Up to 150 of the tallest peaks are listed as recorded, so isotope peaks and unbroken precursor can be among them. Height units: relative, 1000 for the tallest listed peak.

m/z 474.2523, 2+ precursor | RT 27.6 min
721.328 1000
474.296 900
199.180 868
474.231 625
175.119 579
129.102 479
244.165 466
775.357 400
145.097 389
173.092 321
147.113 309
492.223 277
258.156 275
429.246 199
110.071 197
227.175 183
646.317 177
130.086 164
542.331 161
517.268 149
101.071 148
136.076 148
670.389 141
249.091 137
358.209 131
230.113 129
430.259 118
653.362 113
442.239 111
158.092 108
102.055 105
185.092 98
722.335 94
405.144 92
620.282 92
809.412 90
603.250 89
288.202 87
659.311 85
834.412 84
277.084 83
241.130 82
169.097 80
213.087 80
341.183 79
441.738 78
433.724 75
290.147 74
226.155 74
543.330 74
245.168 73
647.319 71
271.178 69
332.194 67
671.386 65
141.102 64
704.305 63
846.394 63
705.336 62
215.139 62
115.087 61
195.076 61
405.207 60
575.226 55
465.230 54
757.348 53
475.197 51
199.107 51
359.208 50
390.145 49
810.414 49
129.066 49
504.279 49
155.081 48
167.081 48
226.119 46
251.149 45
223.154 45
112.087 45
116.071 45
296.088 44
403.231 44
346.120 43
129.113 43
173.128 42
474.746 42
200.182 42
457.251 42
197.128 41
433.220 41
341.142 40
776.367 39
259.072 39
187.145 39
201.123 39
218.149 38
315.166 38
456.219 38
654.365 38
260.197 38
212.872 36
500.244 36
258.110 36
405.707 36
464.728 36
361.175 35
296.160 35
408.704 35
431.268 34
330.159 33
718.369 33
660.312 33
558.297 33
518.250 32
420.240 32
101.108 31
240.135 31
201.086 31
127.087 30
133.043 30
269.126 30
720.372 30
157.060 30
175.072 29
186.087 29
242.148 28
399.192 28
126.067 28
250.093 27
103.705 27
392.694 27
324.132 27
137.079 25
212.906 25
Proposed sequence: LITQC[Carbamidomethyl]NAK
Probability correct: 99%
Modifications: carbamidomethylation on C5
Elemental formula: C39H70N12O13S
Precursor error: -0.6 ppm
Share of listed intensity explained: 29%
Cleavages seen: 7 of 7
From protein: Receptor-type tyrosine-protein phosphatase gamma (Ptprg, Q05909)
Protein's organism: Mus musculus
Neutral mass: 946.490 Da
Annotation: y1 +K 147.11 | y2 +A 218.15 | y3 +N 332.19 | y4 +C[Carbamidomethyl] 492.22 | y5 +Q 620.28 | y6 +T 721.33 | y7 +I 834.41 | b2 +LI 227.18 | y1-H2O 129.10 | y1-NH3 130.09 | y2-NH3 201.12 | y3-NH3 315.17 | y5-NH3 603.25 | y6-NH3 704.31 | y7-H2O²⁺ 408.70 | a2 199.18 | int(C[Carbamidomethyl]NA) 346.12 | int(TQC[Carbamidomethyl]) 390.15 | imm(Q) 101.07 | imm(K) 101.11 | imm(C(cam)) 133.04 | a2 isotope 200.18 | y6 isotope 722.34
Another precursor seems to contribute: M[Oxidation]EQLANPK/2 at m/z 473.74, with y2 244.17 | b2 277.08 | y3 358.21 | b3 405.14 | y4 429.25 | y5 542.33 | y6 670.39

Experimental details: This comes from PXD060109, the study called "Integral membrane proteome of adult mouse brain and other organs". Sample from Mus musculus. Recorded for this sample: genotype: wild type; material: intestine; extract: integral membrane fraction (carbonate-extracted); time: adult. Enzyme used for proteolysis: trypsin.